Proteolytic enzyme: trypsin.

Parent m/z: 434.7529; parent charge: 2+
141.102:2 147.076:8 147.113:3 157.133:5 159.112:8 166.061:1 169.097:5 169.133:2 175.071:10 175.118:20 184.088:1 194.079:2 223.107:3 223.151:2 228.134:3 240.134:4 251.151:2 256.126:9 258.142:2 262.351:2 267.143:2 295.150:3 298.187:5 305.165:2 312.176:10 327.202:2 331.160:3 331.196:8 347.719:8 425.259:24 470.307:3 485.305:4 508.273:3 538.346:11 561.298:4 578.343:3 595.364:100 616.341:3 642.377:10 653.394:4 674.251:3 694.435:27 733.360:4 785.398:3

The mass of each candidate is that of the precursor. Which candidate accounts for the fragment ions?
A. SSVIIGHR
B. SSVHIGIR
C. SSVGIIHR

SSVGIIHR, labeled C. Matched b and y ions by option: 7 for A, 6 for B and 10 for C.

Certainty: confident, 99%
Assignments: 175.118 is y1, 312.176 is y2, 425.259 is y3, 538.346 is y4, 595.364 is y5, 298.187 is y5++, 694.435 is y6, 347.719 is y6++, 175.071 is b2, 331.160 is b4, 295.150 is y2-NH3, 578.343 is y5-NH3, 256.126 is b3-H2O, 147.076 is a2, 251.151 is IH internal